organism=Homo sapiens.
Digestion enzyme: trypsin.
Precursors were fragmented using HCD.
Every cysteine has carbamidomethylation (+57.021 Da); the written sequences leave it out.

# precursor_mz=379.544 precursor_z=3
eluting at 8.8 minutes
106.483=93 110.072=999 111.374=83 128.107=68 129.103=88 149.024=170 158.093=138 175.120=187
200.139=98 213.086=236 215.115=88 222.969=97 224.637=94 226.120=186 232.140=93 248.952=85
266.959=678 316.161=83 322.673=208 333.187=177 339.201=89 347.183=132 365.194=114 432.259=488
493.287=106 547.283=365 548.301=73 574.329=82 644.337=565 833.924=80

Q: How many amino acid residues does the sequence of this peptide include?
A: It has 10 residues.

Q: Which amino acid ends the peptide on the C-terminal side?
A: That is arginine (R).

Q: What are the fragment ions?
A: y1 at 175.12, y2 at 232.14, y3 at 333.19, y4 at 432.26, y5 at 547.28, y6 at 644.34, y6++ at 322.67, b4 at 493.29, y1-NH3 at 158.09, y2-NH3 at 215.12, y3-NH3 at 316.16, b2-NH3 at 226.12, b3-NH3 at 339.20, internal PD at 213.09, internal NLH at 365.19, immonium H at 110.07

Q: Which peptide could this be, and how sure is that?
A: KNLHPDVTGR
Chance of being right: 99%
Alternative assignments: nothing close

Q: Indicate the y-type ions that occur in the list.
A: y1, y2, y3, y4, y5 and y6.

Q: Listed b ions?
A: b4.